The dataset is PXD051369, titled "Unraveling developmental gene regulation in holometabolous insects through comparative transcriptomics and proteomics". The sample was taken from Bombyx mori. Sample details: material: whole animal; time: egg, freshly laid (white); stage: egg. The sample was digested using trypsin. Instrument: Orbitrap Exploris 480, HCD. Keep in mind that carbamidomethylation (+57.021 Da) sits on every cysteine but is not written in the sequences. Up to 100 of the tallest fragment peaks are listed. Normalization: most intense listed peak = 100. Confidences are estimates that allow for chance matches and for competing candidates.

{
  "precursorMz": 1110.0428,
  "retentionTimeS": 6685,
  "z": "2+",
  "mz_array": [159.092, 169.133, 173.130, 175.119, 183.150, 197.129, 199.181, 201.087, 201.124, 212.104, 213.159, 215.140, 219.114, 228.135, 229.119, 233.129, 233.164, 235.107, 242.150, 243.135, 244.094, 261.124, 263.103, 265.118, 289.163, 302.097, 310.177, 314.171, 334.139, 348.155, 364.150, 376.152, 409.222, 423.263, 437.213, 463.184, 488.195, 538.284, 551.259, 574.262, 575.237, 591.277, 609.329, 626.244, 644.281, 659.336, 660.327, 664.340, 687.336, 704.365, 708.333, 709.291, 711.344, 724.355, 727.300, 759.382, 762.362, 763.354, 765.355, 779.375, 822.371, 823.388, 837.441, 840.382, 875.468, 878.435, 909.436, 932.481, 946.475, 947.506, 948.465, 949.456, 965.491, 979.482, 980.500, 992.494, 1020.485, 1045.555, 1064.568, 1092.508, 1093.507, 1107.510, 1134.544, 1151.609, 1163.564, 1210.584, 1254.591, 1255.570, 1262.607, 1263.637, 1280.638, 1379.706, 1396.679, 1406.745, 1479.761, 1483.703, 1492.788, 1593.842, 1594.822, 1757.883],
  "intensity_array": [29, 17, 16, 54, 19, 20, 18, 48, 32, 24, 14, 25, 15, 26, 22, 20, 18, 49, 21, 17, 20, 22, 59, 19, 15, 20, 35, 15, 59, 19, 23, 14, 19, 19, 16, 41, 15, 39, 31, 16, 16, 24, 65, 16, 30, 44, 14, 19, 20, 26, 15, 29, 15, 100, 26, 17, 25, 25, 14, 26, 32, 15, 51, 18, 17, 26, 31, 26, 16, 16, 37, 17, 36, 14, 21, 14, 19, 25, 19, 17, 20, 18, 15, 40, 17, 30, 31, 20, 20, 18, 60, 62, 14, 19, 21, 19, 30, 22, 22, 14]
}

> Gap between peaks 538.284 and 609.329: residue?
The two peaks differ by 71.045; this matches alanine (A), residue mass 71.037.

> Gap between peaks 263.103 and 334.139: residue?
Measured gap 71.036 versus residue mass 71.037: a match to alanine (A).

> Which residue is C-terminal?
Lysine, written K.

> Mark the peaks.
235.107 (a2), 263.103 (b2), 302.097 (int(N[Deamidated]AD)), 310.177 (y2), 334.139 (b3), 348.155 (int(FAE)), 364.150 (int(AEY)), 423.263 (y3), 463.184 (b4), 538.284 (y4), 609.329 (y5), 626.244 (b5), 709.291 (b6-H2O), 724.355 (y6), 727.300 (b6), 822.371 (b7-H2O), 837.441 (y7), 840.382 (b7), 948.465 (y8-NH3), 965.491 (y8), 1064.568 (y9), 1151.609 (y10), 1254.591 (b11), 1262.607 (y11-H2O), 1280.638 (y11), 1379.706 (y12), 1492.788 (y13), 1593.842 (y14)

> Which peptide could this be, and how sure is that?
#1 DFAEYTLVESVQIN[Deamidated]ADLYK - very high

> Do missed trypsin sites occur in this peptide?
Missed sites: 0.

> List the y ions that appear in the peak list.
y2, y3, y4, y5, y6, y7, y8, y9, y10, y11, y12, y13 and y14.